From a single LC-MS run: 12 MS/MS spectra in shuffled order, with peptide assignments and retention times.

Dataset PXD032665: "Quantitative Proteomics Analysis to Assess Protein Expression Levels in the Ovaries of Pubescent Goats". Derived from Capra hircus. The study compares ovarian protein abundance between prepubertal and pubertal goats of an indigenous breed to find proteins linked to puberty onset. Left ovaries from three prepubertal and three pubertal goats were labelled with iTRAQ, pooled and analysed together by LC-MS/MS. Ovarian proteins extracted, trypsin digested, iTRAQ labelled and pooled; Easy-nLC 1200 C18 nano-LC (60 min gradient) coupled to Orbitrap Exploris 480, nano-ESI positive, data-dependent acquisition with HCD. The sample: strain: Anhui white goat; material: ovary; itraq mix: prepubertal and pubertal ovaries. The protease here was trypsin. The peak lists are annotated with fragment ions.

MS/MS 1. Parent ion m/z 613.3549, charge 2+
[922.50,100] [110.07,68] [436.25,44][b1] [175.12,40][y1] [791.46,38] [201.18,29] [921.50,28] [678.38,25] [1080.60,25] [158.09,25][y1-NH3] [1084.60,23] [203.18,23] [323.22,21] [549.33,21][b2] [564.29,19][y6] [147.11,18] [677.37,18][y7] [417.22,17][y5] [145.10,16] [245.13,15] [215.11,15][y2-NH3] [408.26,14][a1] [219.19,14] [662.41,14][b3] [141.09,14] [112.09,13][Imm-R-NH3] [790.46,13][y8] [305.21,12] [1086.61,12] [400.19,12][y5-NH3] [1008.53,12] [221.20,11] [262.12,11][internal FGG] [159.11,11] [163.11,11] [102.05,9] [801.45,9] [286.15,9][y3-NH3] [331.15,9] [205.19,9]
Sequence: [iTRAQ8plex]-MLLFGGAGR (confidence 99%)
Eluted at 47.7 min

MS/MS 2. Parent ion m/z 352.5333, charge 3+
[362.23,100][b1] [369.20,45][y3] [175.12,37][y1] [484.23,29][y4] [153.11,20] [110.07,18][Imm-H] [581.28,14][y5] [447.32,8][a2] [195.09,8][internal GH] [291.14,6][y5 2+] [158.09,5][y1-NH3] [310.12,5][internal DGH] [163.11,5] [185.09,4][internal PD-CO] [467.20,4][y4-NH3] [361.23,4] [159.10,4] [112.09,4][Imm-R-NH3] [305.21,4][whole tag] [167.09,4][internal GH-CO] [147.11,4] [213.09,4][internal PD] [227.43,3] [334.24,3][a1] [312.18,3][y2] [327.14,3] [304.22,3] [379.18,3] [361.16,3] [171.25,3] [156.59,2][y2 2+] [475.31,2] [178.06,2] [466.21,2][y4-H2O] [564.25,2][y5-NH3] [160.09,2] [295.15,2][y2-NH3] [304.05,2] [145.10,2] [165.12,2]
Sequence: [iTRAQ8plex]-GIPDGHR (confidence 99%)
Eluted at 19.1 min

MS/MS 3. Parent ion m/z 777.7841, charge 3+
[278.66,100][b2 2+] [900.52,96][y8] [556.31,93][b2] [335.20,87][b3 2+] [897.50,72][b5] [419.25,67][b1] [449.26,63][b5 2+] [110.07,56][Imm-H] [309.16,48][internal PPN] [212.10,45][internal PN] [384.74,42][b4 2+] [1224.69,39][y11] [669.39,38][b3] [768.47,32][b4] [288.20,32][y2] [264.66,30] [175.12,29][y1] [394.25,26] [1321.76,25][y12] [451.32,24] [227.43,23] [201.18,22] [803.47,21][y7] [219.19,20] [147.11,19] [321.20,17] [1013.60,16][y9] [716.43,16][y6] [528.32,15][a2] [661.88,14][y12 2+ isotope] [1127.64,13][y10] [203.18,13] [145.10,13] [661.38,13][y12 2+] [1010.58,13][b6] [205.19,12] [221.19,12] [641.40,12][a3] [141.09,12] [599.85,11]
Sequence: [iTRAQ8plex]-NHLVEIPPNLPSSLVELR (confidence 99%)
Eluted at 52.6 min

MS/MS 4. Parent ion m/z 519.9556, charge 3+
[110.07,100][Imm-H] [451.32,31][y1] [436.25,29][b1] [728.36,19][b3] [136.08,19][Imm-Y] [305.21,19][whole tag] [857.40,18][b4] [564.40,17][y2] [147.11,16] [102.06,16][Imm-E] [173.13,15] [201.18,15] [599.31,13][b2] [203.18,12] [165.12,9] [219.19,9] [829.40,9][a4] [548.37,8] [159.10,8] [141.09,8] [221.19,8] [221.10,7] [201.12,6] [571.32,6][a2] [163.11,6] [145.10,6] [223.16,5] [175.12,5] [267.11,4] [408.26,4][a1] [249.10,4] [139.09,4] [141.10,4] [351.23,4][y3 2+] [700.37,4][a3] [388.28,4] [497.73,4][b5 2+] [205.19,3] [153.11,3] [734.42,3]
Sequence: [iTRAQ8plex]-MYEEHLK[iTRAQ8plex] (confidence 99%)
Eluted at 28.2 min

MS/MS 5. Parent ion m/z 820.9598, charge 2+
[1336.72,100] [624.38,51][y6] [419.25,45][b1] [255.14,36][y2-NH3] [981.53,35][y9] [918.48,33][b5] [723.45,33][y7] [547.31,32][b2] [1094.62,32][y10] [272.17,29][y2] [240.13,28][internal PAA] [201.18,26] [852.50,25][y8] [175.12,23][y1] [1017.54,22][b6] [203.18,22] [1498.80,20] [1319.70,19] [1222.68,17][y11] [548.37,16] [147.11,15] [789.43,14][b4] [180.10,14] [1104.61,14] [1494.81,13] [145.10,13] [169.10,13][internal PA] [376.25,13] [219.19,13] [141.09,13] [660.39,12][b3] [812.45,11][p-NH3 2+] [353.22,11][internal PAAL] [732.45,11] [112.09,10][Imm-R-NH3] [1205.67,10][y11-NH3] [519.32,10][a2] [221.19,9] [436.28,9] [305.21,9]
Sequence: [iTRAQ8plex]-NQLEEVPAALPR (confidence 99%)
Eluted at 40.6 min

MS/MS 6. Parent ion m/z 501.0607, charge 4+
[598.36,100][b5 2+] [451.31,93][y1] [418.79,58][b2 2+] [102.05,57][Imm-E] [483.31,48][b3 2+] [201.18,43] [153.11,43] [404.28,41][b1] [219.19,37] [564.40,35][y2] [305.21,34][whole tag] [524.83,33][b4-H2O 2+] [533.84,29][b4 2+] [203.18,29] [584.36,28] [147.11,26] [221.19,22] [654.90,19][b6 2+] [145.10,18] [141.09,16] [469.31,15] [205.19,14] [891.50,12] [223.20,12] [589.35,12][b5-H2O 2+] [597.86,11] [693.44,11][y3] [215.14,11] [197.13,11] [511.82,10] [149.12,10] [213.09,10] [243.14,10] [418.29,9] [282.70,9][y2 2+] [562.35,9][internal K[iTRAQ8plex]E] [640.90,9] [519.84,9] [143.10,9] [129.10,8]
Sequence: [iTRAQ8plex]-VK[iTRAQ8plex]ETELELK[iTRAQ8plex] (confidence 99%)
Eluted at 35.3 min

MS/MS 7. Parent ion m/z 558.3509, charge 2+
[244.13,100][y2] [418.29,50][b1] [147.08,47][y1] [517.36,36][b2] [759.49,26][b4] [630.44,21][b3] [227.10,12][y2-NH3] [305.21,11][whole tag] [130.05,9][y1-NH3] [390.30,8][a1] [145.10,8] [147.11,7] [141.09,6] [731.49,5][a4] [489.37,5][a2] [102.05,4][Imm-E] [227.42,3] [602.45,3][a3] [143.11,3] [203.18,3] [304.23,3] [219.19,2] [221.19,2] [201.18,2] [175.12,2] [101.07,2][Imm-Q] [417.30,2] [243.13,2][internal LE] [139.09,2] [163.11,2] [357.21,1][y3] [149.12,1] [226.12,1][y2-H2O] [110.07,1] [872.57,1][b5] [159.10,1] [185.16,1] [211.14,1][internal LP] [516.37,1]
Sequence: [iTRAQ8plex]-IVLELPQ (confidence 99%)
Eluted at 55.0 min

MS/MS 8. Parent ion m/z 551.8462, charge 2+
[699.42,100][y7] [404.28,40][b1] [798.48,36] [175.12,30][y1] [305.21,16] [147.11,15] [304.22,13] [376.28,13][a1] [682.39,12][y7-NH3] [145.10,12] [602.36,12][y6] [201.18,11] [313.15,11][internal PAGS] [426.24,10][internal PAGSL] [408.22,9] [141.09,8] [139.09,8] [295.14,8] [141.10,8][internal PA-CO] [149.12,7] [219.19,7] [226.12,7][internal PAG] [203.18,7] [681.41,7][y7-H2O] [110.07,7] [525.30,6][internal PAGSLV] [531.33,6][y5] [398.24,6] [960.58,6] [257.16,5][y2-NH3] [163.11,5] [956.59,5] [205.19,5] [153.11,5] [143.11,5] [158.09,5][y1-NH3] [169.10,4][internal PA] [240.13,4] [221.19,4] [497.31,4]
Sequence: [iTRAQ8plex]-VPAGSLVR (confidence 98%)
Eluted at 33.1 min

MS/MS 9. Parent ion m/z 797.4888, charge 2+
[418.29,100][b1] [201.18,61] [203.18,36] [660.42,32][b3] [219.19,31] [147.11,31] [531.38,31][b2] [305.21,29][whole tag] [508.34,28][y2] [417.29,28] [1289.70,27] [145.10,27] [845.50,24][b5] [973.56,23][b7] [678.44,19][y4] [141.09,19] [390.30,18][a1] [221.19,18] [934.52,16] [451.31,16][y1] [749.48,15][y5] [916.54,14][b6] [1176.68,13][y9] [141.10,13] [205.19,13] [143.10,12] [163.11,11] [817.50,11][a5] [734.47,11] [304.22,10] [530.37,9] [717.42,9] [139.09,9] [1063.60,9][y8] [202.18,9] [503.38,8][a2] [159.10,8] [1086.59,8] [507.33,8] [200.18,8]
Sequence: [iTRAQ8plex]-LLEGQAGLGK[iTRAQ8plex] (confidence 99%)
Eluted at 40.7 min

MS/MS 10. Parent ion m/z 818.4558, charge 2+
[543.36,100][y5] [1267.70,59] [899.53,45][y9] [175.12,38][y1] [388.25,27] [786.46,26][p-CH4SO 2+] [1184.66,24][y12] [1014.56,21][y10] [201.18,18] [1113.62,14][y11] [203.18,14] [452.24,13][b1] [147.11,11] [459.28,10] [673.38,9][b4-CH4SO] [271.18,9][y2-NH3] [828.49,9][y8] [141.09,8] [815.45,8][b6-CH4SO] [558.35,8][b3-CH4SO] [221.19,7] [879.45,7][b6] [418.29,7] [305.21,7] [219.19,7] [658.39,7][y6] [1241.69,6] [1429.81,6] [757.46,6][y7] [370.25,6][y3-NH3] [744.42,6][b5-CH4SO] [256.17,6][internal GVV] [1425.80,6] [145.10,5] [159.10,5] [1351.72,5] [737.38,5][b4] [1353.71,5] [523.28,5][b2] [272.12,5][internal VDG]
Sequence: [iTRAQ8plex]-M[Oxidation]AVDAAVDGVVIR (confidence 99%)
Eluted at 42.4 min

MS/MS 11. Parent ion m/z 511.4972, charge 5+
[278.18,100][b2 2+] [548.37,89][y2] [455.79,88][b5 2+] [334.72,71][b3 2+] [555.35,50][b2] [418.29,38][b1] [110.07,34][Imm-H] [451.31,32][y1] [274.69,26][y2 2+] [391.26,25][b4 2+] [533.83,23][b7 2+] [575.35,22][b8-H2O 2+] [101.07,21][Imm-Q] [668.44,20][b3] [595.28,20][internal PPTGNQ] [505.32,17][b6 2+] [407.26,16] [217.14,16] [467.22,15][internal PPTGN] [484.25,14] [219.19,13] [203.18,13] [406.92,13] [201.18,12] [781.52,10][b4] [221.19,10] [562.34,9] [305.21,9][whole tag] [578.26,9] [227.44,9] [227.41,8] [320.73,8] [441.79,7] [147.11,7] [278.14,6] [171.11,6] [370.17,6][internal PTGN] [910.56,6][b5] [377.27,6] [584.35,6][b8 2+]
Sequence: [iTRAQ8plex]-LHIIEVGTPPTGNQPFPK[iTRAQ8plex] (confidence 99%)
Eluted at 46.7 min

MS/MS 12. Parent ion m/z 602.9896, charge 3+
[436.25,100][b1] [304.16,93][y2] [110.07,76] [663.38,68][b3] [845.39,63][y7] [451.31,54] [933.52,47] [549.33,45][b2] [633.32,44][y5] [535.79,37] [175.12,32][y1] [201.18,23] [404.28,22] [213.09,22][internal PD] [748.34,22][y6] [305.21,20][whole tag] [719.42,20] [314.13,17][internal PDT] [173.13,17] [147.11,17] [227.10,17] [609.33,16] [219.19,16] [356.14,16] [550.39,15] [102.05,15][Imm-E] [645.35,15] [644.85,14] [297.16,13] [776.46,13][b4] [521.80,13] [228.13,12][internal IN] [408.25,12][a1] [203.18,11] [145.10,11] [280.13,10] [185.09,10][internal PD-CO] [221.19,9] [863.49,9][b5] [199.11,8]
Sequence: [iTRAQ8plex]-MINLSVPDTIDER (confidence 99%)
Eluted at 48.9 min